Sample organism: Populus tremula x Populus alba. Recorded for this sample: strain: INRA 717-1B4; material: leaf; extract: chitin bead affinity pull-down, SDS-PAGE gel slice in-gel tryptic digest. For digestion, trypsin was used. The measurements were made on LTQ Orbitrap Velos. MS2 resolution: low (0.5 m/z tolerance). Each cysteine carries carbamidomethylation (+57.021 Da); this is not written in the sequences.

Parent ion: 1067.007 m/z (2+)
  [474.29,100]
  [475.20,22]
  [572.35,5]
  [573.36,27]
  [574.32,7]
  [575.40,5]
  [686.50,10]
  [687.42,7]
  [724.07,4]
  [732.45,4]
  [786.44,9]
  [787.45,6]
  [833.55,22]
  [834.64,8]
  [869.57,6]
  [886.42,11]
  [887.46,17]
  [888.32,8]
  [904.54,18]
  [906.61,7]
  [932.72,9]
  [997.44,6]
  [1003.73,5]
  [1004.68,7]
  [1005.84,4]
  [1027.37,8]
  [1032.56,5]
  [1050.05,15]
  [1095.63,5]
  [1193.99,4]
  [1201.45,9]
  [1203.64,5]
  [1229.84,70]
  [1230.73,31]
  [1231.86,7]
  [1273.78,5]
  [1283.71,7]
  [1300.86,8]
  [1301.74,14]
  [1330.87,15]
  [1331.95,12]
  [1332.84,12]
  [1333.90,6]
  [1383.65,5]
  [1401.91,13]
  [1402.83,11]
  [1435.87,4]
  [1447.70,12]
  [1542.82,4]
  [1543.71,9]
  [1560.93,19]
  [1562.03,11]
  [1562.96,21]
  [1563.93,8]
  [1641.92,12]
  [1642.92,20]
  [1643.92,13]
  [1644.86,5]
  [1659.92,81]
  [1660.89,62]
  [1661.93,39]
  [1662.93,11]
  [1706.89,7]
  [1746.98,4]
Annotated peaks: y4 at 474.29; y4 iso1 at 475.20; b5 at 572.35; y5 at 573.36; y5 iso1 at 574.32; y6 at 686.50; b6 at 732.45; b7-17 at 786.44; b7-17 iso1 at 787.45; y7 at 833.55; y7 iso1 at 834.64; b8-18 at 886.42; b8-17 at 887.46; b8-17 iso1 at 888.32; b8 at 904.54; y8 at 932.72; y9 at 1003.73; b11 at 1201.45; y11 at 1229.84; y11 iso1 at 1230.73; b12-17 at 1283.71; b12 at 1300.86; y12 at 1330.87; y12 iso1 at 1331.95; y13 at 1401.91; y13 iso1 at 1402.83; b13 at 1447.70; b14-18 at 1542.82; b14-17 or y14-18 at 1543.71; b14 at 1560.93; b15-18 at 1641.92; b15-17 at 1642.92; b15-17 iso1 at 1643.92; b15 at 1659.92; b15 iso1 at 1660.89; y16 at 1746.98
Best hit: AWENACATPEAVFLVPSDR 0.99
PTMs: only the fixed ones | Formula: C94H141N25O30S | Bond coverage: 11 of 18 | Order not shown by the fragments: A1-E3, N4-A5, P9-E10, P16-R19